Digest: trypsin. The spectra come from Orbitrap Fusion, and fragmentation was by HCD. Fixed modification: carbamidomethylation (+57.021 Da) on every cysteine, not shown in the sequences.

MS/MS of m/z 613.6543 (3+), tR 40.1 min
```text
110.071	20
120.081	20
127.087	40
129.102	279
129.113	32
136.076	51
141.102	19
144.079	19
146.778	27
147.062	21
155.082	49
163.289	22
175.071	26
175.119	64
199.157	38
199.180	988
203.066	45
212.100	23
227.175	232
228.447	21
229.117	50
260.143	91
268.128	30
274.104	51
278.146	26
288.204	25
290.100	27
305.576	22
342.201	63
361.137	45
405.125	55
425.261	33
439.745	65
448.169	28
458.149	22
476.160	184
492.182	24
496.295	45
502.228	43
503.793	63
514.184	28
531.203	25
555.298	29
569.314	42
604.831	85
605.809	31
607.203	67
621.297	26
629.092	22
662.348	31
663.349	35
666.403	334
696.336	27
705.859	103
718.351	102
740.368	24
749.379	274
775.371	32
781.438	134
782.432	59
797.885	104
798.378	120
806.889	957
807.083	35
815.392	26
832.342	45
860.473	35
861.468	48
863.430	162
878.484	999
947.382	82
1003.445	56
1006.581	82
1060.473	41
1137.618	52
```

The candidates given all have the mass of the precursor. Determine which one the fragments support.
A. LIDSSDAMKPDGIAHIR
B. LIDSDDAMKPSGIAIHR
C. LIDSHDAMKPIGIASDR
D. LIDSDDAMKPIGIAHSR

Best fit: A
Matched fragment ions of the b and y series: 20 for A, 10 for B, 7 for C and 7 for D.

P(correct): 99%
Peak assignments:
ion	m/z
immonium H	110.071
immonium R	129.113
int SS	175.071
y1	175.119
a2	199.180
int DS	203.066
b2	227.175
int ID	229.117
int MK	260.143
int SDA	274.104
y2	288.204
int DSS	290.100
b3	342.201
int SSDA	361.137
int DSSD	405.125
y3	425.261
y8^2	439.745
y4	496.295
y9^2	503.793
y10^2	569.314
y11^2	604.831
y12^2	662.348
y6	666.403
y13^2	705.859
y14-H2O^2	740.368
y14^2	749.379
y7	781.438
y15-H2O^2	797.885
y15-NH3^2	798.378
y15^2	806.889
y8-H2O	860.473
y16^2	863.430
y8	878.484
y9	1006.581
y10	1137.618